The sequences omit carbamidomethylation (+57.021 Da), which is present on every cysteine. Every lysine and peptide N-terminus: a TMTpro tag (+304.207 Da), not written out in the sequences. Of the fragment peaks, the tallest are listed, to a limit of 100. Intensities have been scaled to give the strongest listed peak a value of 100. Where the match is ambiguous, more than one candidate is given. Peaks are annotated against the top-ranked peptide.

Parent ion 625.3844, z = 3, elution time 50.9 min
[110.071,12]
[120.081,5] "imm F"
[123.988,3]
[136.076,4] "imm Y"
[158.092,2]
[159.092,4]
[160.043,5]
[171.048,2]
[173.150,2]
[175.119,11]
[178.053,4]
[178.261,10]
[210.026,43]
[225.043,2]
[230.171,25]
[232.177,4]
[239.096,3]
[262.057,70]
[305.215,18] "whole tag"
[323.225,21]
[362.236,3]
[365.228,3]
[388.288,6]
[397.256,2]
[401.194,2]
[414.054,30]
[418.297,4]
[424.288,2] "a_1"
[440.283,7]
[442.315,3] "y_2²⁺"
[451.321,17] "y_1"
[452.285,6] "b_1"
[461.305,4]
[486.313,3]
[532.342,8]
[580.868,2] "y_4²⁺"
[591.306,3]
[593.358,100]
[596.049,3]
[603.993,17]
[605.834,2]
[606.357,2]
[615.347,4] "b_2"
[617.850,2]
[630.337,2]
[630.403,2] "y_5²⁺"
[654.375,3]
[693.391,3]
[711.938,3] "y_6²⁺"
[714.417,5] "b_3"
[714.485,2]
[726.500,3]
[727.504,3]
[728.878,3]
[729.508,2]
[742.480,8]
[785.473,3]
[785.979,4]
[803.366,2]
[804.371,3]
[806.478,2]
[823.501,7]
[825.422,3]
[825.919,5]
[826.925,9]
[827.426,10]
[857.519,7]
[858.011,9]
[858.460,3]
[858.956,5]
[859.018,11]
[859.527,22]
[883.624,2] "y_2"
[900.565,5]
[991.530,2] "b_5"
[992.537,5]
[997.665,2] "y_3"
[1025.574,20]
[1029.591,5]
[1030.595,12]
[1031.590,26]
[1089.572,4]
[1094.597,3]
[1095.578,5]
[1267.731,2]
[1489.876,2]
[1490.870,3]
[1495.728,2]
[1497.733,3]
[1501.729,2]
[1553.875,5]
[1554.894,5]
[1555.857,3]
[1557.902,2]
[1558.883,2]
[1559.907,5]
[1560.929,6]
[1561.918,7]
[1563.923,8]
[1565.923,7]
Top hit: FYVYNKK
Confidence in the match: probable, 90%
PTMs: only the fixed ones; Elemental formula: C72[13C]21H143N13[15N]6O20; Theoretical neutral mass: 1873.1283 Da; Precursor error: +1.6 ppm; Share of listed intensity explained: 10%; Protein: Serine beta-lactamase-like protein LACTB, mitochondrial (Lactb, Q9EP89); Location: 378-384; Order taken from the database: none

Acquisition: The sample is from Mus musculus. Sample details: material: heart. Digestion protease: trypsin. The peptide ions were fragmented by HCD; the mass spectrometer was Orbitrap Fusion Lumos.